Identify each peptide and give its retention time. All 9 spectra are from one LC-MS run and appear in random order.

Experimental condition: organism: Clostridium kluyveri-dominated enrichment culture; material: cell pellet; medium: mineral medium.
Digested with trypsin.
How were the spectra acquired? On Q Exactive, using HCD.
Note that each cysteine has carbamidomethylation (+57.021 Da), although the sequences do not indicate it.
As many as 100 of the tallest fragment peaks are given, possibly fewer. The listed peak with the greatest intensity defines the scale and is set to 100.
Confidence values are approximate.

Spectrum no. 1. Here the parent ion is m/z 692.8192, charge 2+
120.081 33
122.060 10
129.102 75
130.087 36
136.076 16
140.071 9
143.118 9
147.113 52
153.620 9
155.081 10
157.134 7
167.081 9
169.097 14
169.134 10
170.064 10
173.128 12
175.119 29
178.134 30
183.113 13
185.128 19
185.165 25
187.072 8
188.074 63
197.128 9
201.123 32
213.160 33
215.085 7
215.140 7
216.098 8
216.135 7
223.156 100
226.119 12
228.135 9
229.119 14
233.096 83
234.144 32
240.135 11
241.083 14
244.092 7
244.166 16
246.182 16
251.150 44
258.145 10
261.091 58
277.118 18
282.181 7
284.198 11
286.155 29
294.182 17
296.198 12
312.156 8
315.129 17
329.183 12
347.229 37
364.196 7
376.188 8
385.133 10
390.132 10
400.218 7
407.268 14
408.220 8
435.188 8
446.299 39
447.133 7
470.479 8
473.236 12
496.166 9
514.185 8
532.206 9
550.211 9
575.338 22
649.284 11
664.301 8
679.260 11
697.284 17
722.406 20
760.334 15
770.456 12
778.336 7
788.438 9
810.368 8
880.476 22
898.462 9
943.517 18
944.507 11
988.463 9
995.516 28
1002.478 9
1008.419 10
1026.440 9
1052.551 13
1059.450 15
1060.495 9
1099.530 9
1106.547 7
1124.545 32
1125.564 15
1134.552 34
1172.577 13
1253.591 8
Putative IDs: {"MEEDGTFEVLSK": "99%"}
Matched peaks: 147.113 y1 | 234.144 y2 | 347.229 y3 | 446.299 y4 | 575.338 y5 | 722.406 y6 | 880.476 y8 | 1124.545 y10 | 1253.591 y11 | 261.091 b2 | 390.132 b3 | 129.102 y1-H2O | 130.087 y1-NH3 | 216.135 y2-H2O | 1106.547 y10-H2O | 233.096 a2 | 376.188 internal-FEV | 435.188 internal-GTFE | 120.081 immonium F
Retention time: 67.0 min

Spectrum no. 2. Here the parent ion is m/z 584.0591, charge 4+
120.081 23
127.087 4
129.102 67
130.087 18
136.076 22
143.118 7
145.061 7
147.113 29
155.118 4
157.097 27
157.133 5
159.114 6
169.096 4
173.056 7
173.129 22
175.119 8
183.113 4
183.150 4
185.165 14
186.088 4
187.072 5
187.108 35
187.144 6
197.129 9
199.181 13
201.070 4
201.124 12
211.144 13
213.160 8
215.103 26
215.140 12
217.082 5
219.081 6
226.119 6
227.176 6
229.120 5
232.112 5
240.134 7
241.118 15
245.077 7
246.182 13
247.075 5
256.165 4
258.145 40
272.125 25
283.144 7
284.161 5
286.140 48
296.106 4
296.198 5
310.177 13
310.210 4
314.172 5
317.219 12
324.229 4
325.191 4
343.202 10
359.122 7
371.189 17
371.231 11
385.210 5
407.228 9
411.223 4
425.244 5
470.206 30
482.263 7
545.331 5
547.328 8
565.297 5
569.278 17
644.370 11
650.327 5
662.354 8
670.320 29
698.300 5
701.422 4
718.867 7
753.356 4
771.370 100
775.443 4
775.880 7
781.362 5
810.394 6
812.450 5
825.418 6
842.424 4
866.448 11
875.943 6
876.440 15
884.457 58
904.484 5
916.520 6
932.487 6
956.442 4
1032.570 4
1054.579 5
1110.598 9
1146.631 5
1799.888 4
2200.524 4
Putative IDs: {"VGVDVITVDTSHGHSQGVLDAVK": "99%"}
Matched peaks: 147.113 y1 | 246.182 y2 | 317.219 y3 | 159.114 y3²⁺ | 545.331 y5 | 701.422 y7 | 916.520 y9 | 1110.598 y11 | 775.880 y15²⁺ | 825.418 y16²⁺ | 875.943 y17²⁺ | 932.487 y18²⁺ | 157.097 b2 | 256.165 b3 | 371.189 b4 | 130.087 y1-NH3 | 812.450 y8-NH3 | 129.102 a2 | 272.125 internal-GVD | 286.140 internal-DAV | 314.172 internal-VDV | 385.210 internal-GVLD
Retention time: 74.9 min

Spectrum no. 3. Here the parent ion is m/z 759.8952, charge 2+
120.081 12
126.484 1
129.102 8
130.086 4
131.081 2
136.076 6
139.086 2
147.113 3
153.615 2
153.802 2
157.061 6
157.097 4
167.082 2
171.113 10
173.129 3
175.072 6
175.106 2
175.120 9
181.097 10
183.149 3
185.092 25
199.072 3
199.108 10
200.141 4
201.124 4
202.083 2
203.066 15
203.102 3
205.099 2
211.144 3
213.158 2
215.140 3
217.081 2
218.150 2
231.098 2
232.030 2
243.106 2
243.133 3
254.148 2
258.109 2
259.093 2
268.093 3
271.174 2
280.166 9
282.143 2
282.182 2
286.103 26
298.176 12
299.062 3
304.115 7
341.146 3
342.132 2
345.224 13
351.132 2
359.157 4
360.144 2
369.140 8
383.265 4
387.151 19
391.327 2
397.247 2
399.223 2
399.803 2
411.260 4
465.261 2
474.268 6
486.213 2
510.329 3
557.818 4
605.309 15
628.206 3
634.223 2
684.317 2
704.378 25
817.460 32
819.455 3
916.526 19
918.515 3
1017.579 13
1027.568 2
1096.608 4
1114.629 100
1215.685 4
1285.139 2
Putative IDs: {"SDTTPTVIVMEGIR": "99%"}
Matched peaks: 175.120 y1 | 345.224 y3 | 474.268 y4 | 605.309 y5 | 704.378 y6 | 817.460 y7 | 916.526 y8 | 1017.579 y9 | 1114.629 y10 | 557.818 y10²⁺ | 1215.685 y11 | 203.066 b2 | 304.115 b3 | 271.174 y2-NH3 | 286.103 b3-H2O | 387.151 b4-H2O | 684.317 b7-H2O | 175.072 a2 | 171.113 internal-GI | 173.129 internal-TV-CO | 175.106 internal-TT-CO | 181.097 internal-TP-H2O | 185.092 internal-TT-H2O | 199.072 internal-DT-H2O | 199.108 internal-TP | 201.124 internal-TV | 203.102 internal-TT | 213.158 internal-VI | 217.081 internal-DT | 280.166 internal-PTV-H2O | 298.176 internal-PTV | 399.223 internal-TPTV | 411.260 internal-PTVI | 510.329 internal-PTVIV
Retention time: 85.7 min

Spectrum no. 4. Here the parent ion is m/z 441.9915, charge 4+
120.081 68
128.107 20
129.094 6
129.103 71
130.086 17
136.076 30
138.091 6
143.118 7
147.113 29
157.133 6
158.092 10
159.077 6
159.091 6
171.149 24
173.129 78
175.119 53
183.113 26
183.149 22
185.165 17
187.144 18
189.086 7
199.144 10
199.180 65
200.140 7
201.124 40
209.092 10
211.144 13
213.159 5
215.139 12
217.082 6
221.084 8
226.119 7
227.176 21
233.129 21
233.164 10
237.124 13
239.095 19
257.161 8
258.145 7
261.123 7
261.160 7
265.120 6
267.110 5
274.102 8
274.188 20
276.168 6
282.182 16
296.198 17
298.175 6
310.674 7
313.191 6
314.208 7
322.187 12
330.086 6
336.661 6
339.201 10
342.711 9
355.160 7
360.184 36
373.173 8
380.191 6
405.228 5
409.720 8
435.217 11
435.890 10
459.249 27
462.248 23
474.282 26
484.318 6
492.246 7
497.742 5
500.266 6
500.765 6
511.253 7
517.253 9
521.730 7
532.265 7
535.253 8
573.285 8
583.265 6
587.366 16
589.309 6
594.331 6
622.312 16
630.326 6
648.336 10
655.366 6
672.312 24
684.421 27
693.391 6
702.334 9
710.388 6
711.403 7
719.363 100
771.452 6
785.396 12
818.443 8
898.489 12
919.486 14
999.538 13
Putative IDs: {"FKSEGVVVTVPYHFR": "99%"}
Matched peaks: 175.119 y1 | 322.187 y2 | 459.249 y3 | 622.312 y4 | 719.363 y5 | 360.184 y5²⁺ | 818.443 y6 | 409.720 y6²⁺ | 919.486 y7 | 405.228 y14⁴⁺ | 276.168 b2 | 492.246 b4 | 648.336 b6 | 158.092 y1-NH3 | 702.334 y5-NH3 | 500.765 y8-H2O²⁺ | 630.326 b6-H2O | 274.102 internal-SEG | 298.175 internal-TVP | 373.173 internal-SEGV | 120.081 immonium F | 136.076 immonium Y
Apparently also in the isolation window: ILVTLLHEMQK (3+, m/z 442.26): 147.113 y1 | 227.176 b2 | 535.253 y4 | 672.312 y5 | 785.396 y6 | 898.489 y7
Retention time: 72.0 min

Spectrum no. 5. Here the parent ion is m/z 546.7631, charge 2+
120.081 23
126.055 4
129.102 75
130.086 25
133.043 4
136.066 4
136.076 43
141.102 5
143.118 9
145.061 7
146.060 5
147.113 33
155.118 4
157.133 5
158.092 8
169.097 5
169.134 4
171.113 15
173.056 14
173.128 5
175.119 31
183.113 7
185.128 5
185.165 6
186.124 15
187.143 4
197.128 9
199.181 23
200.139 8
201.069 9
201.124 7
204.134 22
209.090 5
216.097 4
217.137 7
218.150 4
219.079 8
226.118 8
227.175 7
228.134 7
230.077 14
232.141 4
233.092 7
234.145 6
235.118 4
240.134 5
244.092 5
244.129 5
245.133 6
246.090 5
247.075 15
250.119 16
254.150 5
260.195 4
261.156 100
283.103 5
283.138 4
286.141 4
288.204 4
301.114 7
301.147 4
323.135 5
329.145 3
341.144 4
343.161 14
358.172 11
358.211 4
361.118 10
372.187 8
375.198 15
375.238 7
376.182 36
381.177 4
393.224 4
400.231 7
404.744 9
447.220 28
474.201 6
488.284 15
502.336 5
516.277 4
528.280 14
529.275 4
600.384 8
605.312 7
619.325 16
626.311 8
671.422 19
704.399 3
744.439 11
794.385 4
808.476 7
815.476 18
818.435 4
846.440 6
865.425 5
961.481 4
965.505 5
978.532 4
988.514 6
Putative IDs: {"MDNLMLNNK": "99%"}
Matched peaks: 147.113 y1 | 261.156 y2 | 375.198 y3 | 488.284 y4 | 619.325 y5 | 961.481 y8 | 247.075 b2 | 361.118 b3 | 474.201 b4 | 129.102 y1-H2O | 130.086 y1-NH3 | 244.129 y2-NH3 | 358.172 y3-NH3 | 219.079 a2 | 343.161 internal-DNL
Apparently also in the isolation window: KFNISEISR (2+, m/z 547.30): 175.119 y1 | 375.238 y3 | 704.399 y6 | 818.435 y7 | 965.505 y8
Retention time: 40.2 min

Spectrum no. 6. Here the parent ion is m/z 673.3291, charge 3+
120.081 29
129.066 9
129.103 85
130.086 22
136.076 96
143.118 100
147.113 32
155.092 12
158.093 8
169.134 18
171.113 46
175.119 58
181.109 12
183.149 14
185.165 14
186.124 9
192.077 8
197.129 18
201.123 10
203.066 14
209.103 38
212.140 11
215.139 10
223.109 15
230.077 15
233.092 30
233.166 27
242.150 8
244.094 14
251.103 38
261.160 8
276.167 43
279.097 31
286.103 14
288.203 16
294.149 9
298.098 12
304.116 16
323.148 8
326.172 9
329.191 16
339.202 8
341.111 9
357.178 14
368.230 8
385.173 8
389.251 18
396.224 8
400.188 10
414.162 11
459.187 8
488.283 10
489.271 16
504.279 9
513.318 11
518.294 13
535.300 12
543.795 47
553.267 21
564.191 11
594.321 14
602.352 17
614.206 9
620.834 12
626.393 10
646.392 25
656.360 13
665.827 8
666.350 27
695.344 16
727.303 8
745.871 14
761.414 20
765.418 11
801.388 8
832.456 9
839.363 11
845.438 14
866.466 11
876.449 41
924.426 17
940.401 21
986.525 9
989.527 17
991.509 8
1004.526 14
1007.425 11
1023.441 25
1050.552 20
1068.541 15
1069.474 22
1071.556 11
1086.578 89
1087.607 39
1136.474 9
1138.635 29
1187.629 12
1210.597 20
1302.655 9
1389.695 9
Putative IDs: {"AVDNQTSDTPIDDKETIR": "99%"}
Matched peaks: 175.119 y1 | 288.203 y2 | 389.251 y3 | 518.294 y4 | 646.392 y5 | 761.414 y6 | 876.449 y7 | 989.527 y8 | 1086.578 y9 | 543.795 y9²⁺ | 1187.629 y10 | 594.321 y10²⁺ | 1302.655 y11 | 1389.695 y12 | 695.344 y12²⁺ | 745.871 y13²⁺ | 924.426 y16²⁺ | 171.113 b2 | 400.188 b4 | 158.093 y1-NH3 | 186.124 y3-H2O²⁺ | 801.388 y14-NH3²⁺ | 143.118 a2 | 286.103 internal-TSD-H2O | 304.116 internal-TSD | 326.172 internal-PID | 459.187 internal-DNQT
Retention time: 39.3 min

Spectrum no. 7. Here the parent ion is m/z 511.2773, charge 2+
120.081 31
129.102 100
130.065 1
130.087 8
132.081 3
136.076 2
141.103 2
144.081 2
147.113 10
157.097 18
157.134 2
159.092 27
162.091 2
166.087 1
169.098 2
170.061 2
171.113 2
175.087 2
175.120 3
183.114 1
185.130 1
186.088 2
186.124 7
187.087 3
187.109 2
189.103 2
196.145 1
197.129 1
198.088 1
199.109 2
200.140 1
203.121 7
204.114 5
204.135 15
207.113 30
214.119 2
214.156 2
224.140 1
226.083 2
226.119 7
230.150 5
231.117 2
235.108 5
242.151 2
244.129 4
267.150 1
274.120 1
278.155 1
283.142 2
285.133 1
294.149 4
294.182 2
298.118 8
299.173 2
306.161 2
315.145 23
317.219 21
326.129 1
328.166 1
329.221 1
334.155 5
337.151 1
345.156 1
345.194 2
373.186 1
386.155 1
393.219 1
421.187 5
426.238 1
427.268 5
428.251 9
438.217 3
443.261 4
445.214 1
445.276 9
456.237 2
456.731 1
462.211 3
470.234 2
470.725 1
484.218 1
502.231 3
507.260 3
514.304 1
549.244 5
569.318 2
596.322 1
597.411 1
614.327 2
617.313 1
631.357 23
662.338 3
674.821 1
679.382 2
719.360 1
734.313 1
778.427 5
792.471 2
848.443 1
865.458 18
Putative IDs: {"GVSFWQLGK": "99%"}
Matched peaks: 147.113 y1 | 204.135 y2 | 317.219 y3 | 445.276 y4 | 631.357 y5 | 778.427 y6 | 865.458 y7 | 157.097 b2 | 244.129 b3 | 130.087 y1-NH3 | 186.124 y2-H2O | 187.109 y2-NH3 | 427.268 y4-H2O | 428.251 y4-NH3 | 614.327 y5-NH3 | 226.119 b3-H2O | 373.186 b4-H2O | 129.102 a2 | 171.113 internal-LG | 207.113 internal-SF-CO | 214.156 internal-QL-CO | 235.108 internal-SF | 242.151 internal-QL | 299.173 internal-QLG | 306.161 internal-FW-CO | 315.145 internal-WQ | 334.155 internal-FW | 421.187 internal-SFW | 462.211 internal-FWQ | 549.244 internal-SFWQ | 120.081 immonium F | 159.092 immonium W
Retention time: 83.6 min

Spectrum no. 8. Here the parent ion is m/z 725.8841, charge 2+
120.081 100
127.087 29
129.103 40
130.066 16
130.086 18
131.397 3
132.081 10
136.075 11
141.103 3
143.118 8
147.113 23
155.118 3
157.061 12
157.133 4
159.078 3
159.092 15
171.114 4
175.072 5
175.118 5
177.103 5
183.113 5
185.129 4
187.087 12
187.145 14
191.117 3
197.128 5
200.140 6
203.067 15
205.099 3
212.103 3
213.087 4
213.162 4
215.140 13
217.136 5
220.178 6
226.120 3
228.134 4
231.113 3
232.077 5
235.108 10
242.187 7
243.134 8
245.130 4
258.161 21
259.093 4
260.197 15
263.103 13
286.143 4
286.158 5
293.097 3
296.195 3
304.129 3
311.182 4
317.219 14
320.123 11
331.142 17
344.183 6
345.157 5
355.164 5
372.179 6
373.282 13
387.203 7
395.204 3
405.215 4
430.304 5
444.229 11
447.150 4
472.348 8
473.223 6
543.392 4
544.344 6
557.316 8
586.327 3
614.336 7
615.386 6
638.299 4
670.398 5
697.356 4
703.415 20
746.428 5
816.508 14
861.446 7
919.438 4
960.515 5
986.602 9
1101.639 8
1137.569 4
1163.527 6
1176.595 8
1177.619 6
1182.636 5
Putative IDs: {"SDFDGLICAVLLK": "99%"}
Matched peaks: 147.113 y1 | 260.197 y2 | 373.282 y3 | 472.348 y4 | 543.392 y5 | 703.415 y6 | 816.508 y7 | 986.602 y9 | 1101.639 y10 | 203.067 b2 | 129.103 y1-H2O | 130.086 y1-NH3 | 242.187 y2-H2O | 447.150 b4-H2O | 175.072 a2 | 286.143 internal-DGL | 320.123 internal-FDG | 331.142 internal-CAV | 345.157 internal-ICA | 444.229 internal-GLIC | 120.081 immonium F
Retention time: 118.1 min

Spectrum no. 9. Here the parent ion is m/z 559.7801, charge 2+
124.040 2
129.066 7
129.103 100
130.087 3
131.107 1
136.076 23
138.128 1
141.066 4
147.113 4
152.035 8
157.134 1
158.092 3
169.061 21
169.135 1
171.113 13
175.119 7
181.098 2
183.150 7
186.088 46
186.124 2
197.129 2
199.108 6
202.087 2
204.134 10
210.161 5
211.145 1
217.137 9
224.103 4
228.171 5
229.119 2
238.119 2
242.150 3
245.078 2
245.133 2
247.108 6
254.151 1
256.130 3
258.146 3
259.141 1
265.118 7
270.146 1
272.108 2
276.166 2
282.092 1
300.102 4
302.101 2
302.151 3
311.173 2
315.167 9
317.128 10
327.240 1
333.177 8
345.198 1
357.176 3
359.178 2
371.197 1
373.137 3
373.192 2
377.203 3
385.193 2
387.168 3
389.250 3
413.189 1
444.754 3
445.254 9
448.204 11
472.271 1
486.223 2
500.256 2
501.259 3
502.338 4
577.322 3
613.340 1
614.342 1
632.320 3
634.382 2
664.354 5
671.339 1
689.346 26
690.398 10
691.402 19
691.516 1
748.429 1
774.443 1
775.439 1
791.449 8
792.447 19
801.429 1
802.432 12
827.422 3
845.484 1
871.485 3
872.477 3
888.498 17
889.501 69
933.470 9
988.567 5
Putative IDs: {"GQMIGAIDEGK": "99%"}
Matched peaks: 147.113 y1 | 204.134 y2 | 333.177 y3 | 448.204 y4 | 632.320 y6 | 689.346 y7 | 802.432 y8 | 933.470 y9 | 186.088 b2 | 317.128 b3 | 129.103 y1-H2O | 130.087 y1-NH3 | 186.124 y2-H2O | 315.167 y3-H2O | 671.339 y7-H2O | 169.061 b2-NH3 | 300.102 b3-NH3 | 413.189 b4-NH3 | 158.092 a2 | 242.150 internal-IGA | 302.101 internal-DEG | 357.176 internal-GAID | 373.192 internal-QMI
Apparently also in the isolation window: KVPTGMLITR (2+, m/z 558.33): 175.119 y1 | 228.171 b2 | 276.166 y2 | 389.250 y3 | 502.338 y4 | 690.398 y6 | 791.449 y7 | 888.498 y8
Retention time: 38.5 min